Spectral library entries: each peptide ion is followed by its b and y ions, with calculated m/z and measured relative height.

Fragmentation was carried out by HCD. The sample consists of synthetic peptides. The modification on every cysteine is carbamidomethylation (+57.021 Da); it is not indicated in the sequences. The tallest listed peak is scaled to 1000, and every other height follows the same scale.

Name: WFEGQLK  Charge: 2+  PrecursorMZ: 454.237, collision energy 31
• 147.113 — 370 = y1,
• 260.197 — 287 = y2,
• 334.155 — 54 = b2,
• 361.198 — 9 = y6²⁺,
• 388.255 — 20 = y3,
• 445.277 — 466 = y4,
• 463.198 — 68 = b3,
• 520.219 — 44 = b4,
• 574.320 — 947 = y5,
• 648.278 — 3 = b5,
• 721.388 — 1000 = y6

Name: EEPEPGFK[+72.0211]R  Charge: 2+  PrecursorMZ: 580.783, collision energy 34
• 175.119 — 61 = y1,
• 259.092 — 54 = b2,
• 290.166 — 11 = y4²⁺,
• 338.692 — 394 = y5²⁺,
• 356.145 — 8 = b3,
• 375.235 — 31 = y2,
• 451.740 — 73 = y7²⁺,
• 485.188 — 5 = b4,
• 522.303 — 21 = y3,
• 579.325 — 85 = y4,
• 676.378 — 1000 = y5,
• 805.420 — 67 = y6,
• 902.473 — 300 = y7

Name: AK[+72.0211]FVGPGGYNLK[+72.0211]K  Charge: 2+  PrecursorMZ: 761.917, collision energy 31
• 147.113 — 112 = y1,
• 272.160 — 1000 = b2,
• 347.229 — 102 = y2,
• 419.229 — 668 = b3,
• 460.313 — 53 = y3,
• 474.761 — 40 = y8²⁺,
• 503.272 — 43 = y9²⁺,
• 518.297 — 30 = b4,
• 574.356 — 81 = y4,
• 672.372 — 3 = b6,
• 726.398 — 21 = y12²⁺,
• 737.419 — 17 = y5,
• 794.441 — 65 = y6,
• 851.462 — 64 = y7,
• 948.515 — 366 = y8,
• 1005.536 — 635 = y9,
• 1104.605 — 181 = y10,
• 1251.673 — 223 = y11,
• 1376.721 — 6 = b12

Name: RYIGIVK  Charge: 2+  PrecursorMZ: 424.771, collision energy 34
• 147.113 — 571 = y1,
• 245.642 — 16 = b4²⁺,
• 246.181 — 188 = y2,
• 320.172 — 38 = b2,
• 359.265 — 5 = y3,
• 416.287 — 15 = y4,
• 433.256 — 43 = b3,
• 490.277 — 825 = b4,
• 529.371 — 8 = y5,
• 603.361 — 1000 = b5,
• 692.434 — 5 = y6,
• 702.430 — 203 = b6

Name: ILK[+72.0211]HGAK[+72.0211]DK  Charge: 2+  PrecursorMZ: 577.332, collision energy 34
• 147.113 — 99 = y1,
• 227.175 — 110 = b2,
• 262.140 — 134 = y2,
• 311.190 — 7 = b5²⁺,
• 364.190 — 195 = y6²⁺,
• 427.292 — 226 = b3,
• 446.766 — 2 = b7²⁺,
• 462.256 — 113 = y3,
• 464.248 — 547 = y7²⁺,
• 504.280 — 13 = b8²⁺,
• 520.790 — 398 = y8²⁺,
• 533.293 — 104 = y4,
• 564.350 — 55 = b4,
• 590.314 — 711 = y5,
• 621.372 — 22 = b5,
• 692.409 — 50 = b6,
• 727.373 — 1000 = y6,
• 892.525 — 43 = b7,
• 927.489 — 564 = y7,
• 1007.552 — 93 = b8,
• 1040.573 — 142 = y8

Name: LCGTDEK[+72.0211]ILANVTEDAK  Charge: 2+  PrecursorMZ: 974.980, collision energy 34
• 147.113 — 154 = y1,
• 218.150 — 258 = y2,
• 331.143 — 357 = b3,
• 333.177 — 185 = y3,
• 462.219 — 176 = y4,
• 563.267 — 538 = y5,
• 662.336 — 166 = y6,
• 776.378 — 400 = y7,
• 847.416 — 695 = y8,
• 960.500 — 1000 = y9,
• 1073.584 — 582 = y10,
• 1273.700 — 245 = y11,
• 1402.742 — 152 = y12,
• 1517.769 — 121 = y13,
• 1675.839 — 140 = y15

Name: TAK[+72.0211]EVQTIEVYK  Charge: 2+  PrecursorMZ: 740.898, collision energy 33
• 147.113 — 373 = y1,
• 173.092 — 279 = b2,
• 310.176 — 565 = y2,
• 373.208 — 823 = b3,
• 409.245 — 330 = y3,
• 502.251 — 242 = b4,
• 538.287 — 471 = y4,
• 601.319 — 105 = b5,
• 651.371 — 277 = y5,
• 654.856 — 129 = y10²⁺,
• 729.378 — 40 = b6,
• 752.419 — 500 = y6,
• 880.477 — 636 = y7,
• 943.509 — 23 = b8,
• 979.546 — 1000 = y8,
• 1072.552 — 29 = b9,
• 1108.589 — 960 = y9,
• 1308.705 — 368 = y10

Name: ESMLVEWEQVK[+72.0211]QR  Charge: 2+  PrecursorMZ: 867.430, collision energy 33
• 175.119 — 232 = y1,
• 217.082 — 146 = b2,
• 303.178 — 112 = y2,
• 348.122 — 293 = b3,
• 461.206 — 119 = b4,
• 503.294 — 231 = y3,
• 523.275 — 26 = y7²⁺,
• 560.275 — 43 = b5,
• 602.362 — 127 = y4,
• 730.421 — 291 = y5,
• 859.463 — 333 = y6,
• 1045.542 — 567 = y7,
• 1174.585 — 1000 = y8,
• 1273.654 — 529 = y9,
• 1386.738 — 140 = y10,
• 1517.778 — 25 = y11

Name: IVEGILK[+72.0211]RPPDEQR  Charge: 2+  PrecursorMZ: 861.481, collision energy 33
• 175.119 — 876 = y1,
• 213.160 — 166 = b2,
• 303.178 — 902 = y2,
• 399.224 — 238 = b4,
• 432.220 — 1000 = y3,
• 512.308 — 121 = b5,
• 644.300 — 30 = y5,
• 690.883 — 258 = y11²⁺,
• 741.353 — 567 = y6,
• 981.609 — 172 = b8,
• 1290.742 — 288 = b11,
• 1419.784 — 100 = b12